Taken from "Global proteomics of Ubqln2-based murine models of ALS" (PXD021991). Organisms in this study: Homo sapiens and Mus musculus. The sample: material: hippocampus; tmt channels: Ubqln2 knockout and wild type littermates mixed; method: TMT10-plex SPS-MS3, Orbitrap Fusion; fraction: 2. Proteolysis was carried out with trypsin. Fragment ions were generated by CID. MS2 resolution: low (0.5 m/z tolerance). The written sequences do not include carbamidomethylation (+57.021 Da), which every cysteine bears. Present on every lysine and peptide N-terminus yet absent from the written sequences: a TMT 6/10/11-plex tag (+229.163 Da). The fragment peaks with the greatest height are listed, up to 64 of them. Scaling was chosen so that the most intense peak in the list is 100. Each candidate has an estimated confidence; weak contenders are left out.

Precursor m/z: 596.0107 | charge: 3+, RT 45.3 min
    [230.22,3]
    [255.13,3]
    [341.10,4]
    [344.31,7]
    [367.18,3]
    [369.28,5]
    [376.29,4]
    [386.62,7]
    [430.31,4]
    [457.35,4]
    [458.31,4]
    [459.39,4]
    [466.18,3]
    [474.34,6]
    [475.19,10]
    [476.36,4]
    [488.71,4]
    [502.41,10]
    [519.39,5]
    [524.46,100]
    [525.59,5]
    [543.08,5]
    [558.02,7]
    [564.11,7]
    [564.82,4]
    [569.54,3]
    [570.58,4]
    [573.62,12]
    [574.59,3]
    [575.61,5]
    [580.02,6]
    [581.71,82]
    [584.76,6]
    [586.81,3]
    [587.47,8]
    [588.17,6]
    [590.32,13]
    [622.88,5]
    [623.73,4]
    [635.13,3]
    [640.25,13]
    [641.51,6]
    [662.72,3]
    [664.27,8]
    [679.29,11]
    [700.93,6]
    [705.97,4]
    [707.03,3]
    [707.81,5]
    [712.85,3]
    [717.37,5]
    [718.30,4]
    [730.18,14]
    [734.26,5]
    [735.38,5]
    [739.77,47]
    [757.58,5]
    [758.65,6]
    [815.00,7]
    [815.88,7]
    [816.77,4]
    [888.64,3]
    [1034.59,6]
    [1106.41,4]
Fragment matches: 430.31 = y4, 640.25 = y6 +PI, 739.77 = y7 +V, 700.93 = y14(2+), 524.46 = b8(2+), 573.62 = b9(2+) +V, 679.29 = b11(2+) +PI, 590.32 = precursor-H2O(3+)
Peptide call: RPPTPGPDVPITGPR (confidence 99%)
Formula: C77[13C]4H133N22[15N]O22
Error: +0.1 ppm
Explained intensity: 36%
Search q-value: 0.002
Protein: Proline rich 36 (Prr36, E9PV26)
Species: Mus musculus
Observed mass: 1785.010 Da
Order not fixed by the main ion series: P2-D8, P10-I11, T12-R15